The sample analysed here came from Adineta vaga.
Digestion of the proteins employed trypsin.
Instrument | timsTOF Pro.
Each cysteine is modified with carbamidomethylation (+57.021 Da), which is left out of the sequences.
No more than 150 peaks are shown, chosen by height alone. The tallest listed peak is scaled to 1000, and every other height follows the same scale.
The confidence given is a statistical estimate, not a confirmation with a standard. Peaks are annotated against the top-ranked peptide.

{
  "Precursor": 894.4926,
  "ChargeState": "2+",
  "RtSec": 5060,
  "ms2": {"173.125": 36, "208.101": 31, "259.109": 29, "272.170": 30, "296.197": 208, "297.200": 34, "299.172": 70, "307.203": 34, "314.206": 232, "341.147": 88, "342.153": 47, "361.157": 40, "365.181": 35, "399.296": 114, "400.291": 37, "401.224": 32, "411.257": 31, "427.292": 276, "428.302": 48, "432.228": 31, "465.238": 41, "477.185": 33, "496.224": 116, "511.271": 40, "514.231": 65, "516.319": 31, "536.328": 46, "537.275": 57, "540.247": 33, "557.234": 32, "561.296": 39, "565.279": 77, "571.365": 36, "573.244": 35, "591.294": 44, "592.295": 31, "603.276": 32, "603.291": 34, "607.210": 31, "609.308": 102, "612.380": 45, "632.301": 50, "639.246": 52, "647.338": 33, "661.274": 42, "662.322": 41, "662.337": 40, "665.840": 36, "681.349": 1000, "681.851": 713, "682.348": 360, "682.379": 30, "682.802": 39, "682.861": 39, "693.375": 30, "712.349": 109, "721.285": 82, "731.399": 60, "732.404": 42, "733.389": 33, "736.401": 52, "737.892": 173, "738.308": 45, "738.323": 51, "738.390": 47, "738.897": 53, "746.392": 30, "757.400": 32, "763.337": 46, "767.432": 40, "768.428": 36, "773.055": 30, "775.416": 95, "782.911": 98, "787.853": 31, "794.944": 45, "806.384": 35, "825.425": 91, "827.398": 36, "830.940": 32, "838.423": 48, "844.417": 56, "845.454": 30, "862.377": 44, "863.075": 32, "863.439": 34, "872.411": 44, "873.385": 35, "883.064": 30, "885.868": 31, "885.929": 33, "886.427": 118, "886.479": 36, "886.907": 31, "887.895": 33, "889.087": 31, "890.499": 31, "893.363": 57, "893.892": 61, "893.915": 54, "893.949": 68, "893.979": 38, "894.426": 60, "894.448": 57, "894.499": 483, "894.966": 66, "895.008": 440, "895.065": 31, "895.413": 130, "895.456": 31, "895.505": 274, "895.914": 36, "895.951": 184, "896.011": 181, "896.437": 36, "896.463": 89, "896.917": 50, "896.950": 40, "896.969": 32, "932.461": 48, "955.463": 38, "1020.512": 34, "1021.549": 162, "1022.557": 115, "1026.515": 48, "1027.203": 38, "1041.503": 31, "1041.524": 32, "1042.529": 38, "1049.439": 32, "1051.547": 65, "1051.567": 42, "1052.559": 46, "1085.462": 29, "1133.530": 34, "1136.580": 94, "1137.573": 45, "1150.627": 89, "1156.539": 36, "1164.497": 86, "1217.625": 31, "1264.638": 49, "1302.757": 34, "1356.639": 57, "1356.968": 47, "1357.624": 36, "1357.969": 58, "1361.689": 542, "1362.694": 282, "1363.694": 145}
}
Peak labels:
m/z 565.279: y(5)+
m/z 712.349: y(6)+ +F
m/z 825.425: y(7)+ +L
m/z 1021.549: y(9)+ +PV
m/z 1136.580: y(10)+ +D
m/z 1264.638: y(11)+ +Q
m/z 1361.689: y(12)+ +P
m/z 681.349: y(12)++
m/z 737.892: y(13)++ +I
m/z 314.206: b(3)+ +ISI
m/z 427.292: b(4)+ +I
m/z 767.432: b(7)+ +PQD
m/z 296.197: b(3)-H2O+
m/z 399.296: a(4)+
m/z 341.147: internal PQD
m/z 297.200: b(3)-H2O+ isotope
m/z 681.851: y(12)++ isotope
m/z 682.348: y(12)++ 2nd isotope
m/z 738.390: y(13)++ isotope
m/z 738.897: y(13)++ 2nd isotope
m/z 768.428: b(7)+ isotope
m/z 1022.557: y(9)+ isotope
m/z 1362.694: y(12)+ isotope
m/z 1363.694: y(12)+ 2nd isotope
Putative IDs:
1. ISIIPQDPVLFTGTMR | confident, 99%
Modifications: none; Chemical formula: C81H134N20O23S; Theoretical neutral mass: 1786.9651 Da; Precursor mass error: +3.1 ppm; Bonds covered: 8 of 15; Neutral mass: 1786.971 Da
Probable co-eluting peptide: AQVFDALSSMANIAGYK (2+, m/z 893.45): b(3)+ 299.172, b(6)+ 632.301, y(7)+ 736.401, y(10)+ 1041.503